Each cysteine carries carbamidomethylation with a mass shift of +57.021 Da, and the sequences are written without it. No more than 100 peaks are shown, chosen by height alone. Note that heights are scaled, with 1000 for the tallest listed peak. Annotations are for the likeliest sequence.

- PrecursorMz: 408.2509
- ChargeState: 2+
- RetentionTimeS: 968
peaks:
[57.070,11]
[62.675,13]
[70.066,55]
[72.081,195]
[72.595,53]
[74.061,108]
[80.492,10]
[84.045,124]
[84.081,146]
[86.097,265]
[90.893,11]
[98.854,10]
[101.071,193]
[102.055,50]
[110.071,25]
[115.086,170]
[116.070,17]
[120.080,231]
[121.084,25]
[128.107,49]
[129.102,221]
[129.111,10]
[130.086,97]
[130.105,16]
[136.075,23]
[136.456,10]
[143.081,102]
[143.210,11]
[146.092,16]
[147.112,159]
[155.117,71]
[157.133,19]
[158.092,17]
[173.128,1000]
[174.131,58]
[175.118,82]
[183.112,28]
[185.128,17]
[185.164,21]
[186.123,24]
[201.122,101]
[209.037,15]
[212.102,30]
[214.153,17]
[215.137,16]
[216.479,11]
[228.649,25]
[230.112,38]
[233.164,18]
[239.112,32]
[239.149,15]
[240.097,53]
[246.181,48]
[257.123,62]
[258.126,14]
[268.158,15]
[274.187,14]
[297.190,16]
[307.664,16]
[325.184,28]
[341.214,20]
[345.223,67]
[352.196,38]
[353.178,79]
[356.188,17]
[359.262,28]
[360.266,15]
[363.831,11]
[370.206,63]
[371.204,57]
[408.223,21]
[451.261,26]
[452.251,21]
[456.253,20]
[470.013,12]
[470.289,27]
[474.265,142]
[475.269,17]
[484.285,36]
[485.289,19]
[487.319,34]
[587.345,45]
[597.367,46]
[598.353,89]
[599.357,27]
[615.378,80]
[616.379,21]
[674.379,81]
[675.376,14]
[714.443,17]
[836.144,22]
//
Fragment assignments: 72.081 = imm V, 74.061 = a1, 84.045 = imm Q-NH3, 84.081 = imm K-NH3, 86.097 = imm L/I, 101.071 = imm Q, 129.102 = y1-H2O, 130.086 = y1-NH3, 130.105 = y1-H2O 13C, 147.112 = y1, 173.128 = a2, 174.131 = a2 13C, 183.112 = b2-H2O, 201.122 = b2, 246.181 = y2, 257.123 = internal QQ, 258.126 = internal QQ 13C, 341.214 = internal QLV, 356.188 = internal VQQ, 359.262 = y3, 360.266 = y3 13C, 370.206 = internal QQL, 470.289 = y4-NH3, 487.319 = y4, 598.353 = y5-NH3, 599.357 = y5-NH3 13C, 615.378 = y5, 616.379 = y5 13C, 714.443 = y6
Possible sequences:
1) TVQQLVK, confident
Mods: none; Chemical formula: C36H66N10O11; Backbone bonds with an ion: 6 of 6; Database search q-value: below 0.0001; Protein: Glutamate-1-semialdehyde 2,1-aminomutase (hemL, A0A0K2GJ57); Location: 188-194; Species: Nitrospira moscoviensis; Neutral mass: 814.487 Da; Residues the ladder does not order: none

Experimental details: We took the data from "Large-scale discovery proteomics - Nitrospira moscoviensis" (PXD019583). Material from Nitrospira moscoviensis was analysed. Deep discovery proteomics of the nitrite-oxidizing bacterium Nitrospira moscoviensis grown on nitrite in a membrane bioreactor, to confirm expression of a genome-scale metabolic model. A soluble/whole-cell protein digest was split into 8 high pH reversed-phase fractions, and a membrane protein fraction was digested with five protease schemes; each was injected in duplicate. Experimental condition: run type: fraction series; strain: M-1; genome: NZ_CP011801.1; material: cells; medium: NOB mineral salts medium with nitrite; setting: membrane bioreactor, steady state; extract: soluble protein fraction, high pH reversed-phase fractionated; fraction: high pH fraction 8. Protein digestion was performed with trypsin. Acquired on Q Exactive.